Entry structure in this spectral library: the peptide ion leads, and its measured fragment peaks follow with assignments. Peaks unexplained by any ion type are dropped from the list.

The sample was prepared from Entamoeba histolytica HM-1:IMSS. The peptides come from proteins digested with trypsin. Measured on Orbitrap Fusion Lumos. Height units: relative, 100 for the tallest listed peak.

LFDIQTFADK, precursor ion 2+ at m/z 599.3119
129.1021; 20 = y1-H2O | 130.0862; 13 = y1-NH3 | 147.1127; 27 = y1 | 201.1235; 18 = int. DI-CO | 229.1185; 10 = int. DI | 233.1649; 100 = a2 | 261.1590; 23 = b2 | 262.1396; 13 = y2
263.1024; 8 = int. FD | 333.1770; 19 = y3 | 376.1868; 37 = b3 | 458.2242; 9 = int. DIQT | 480.2457; 21 = y4 | 581.2934; 36 = y5 | 691.3408; 9 = y6-H2O | 692.3241; 18 = y6-NH3
709.3500; 26 = y6 | 822.4339; 30 = y7 | 937.4611; 94 = y8 | 1084.5297; 34 = y9
Match probability: 0.99